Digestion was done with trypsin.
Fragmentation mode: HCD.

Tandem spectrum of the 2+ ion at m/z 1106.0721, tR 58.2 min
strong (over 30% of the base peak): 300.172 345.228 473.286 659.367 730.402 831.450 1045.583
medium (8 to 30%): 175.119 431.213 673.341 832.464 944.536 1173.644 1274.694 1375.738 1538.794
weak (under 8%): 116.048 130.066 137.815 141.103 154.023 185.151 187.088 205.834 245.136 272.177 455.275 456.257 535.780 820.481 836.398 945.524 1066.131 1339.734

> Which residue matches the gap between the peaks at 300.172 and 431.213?
Taking the difference yields 131.041, in agreement with methionine (M), residue mass 131.040.

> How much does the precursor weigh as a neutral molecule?
2210.130 Da, from (m/z − 1.00728) × 2.

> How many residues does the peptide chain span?
The peptide has 18 residues.

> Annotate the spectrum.
175.119 [y1 +R], 345.228 [y3 +GL], 473.286 [y4 +Q], 659.367 [y5 +W], 730.402 [y6 +A], 831.450 [y7 +T], 944.536 [y8 +L], 1045.583 [y9 +T], 1173.644 [y10 +Q], 1274.694 [y11 +T], 1375.738 [y12 +T], 1538.794 [y13 +Y], 300.172 [b2 +LW], 431.213 [b3 +M], 673.341 [b5 +LE], 836.398 [b6 +Y], 455.275 [y4-18], 456.257 [y4-17], 272.177 [a2]

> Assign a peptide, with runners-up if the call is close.
LWMLEYTTQTLTAWQGLR
Reliability: 0.99

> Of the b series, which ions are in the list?
b2, b3, b5 and b6.

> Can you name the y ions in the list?
y1, y3, y4, y5, y6, y7, y8, y9, y10, y11, y12 and y13.

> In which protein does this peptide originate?
Protein Aster-B (GRAMD1B, Q3KR37), residues 649 to 666.

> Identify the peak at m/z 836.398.
The peak at m/z 836.398 comes from b6, that is, the first 6 residues (LWMLEY), charge 1+.